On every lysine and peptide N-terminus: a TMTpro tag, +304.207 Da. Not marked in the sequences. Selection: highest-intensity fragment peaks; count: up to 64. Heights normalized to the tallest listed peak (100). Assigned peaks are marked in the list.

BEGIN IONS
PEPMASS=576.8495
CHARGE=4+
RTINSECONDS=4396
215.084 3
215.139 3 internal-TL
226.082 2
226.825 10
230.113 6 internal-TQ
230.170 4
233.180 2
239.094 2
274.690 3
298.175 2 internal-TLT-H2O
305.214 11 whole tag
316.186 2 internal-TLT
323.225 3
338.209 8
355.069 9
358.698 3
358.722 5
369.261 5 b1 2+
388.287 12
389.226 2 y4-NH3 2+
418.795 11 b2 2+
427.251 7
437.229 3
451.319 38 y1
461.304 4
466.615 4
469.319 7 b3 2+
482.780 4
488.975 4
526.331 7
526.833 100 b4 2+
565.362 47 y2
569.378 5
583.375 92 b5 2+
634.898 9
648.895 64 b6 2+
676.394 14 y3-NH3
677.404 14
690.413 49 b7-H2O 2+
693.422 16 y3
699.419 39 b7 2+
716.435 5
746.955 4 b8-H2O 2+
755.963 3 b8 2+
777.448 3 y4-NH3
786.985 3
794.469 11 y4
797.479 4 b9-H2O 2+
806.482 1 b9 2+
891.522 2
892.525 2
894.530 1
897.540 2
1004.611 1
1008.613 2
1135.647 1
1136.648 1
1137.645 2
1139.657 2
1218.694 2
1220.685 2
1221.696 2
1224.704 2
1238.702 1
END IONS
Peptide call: KVTDLMTLTQNK - almost certain
Theoretical neutral mass: 2303.3704 Da | Bonds covered: 11 of 11 | Residues the ladder does not order: none

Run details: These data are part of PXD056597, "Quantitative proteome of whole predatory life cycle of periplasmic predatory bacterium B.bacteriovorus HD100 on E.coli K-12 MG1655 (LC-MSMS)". In terms of species, the sample is from Bdellovibrio bacteriovorus HD100. Sample conditions: strain: HD100 and K-12 MG1655; material: cell pellet; genotype: wild type; medium: Ca/HEPES buffer. The proteins were cleaved with trypsin. The mass spectrometer was Orbitrap Fusion Lumos.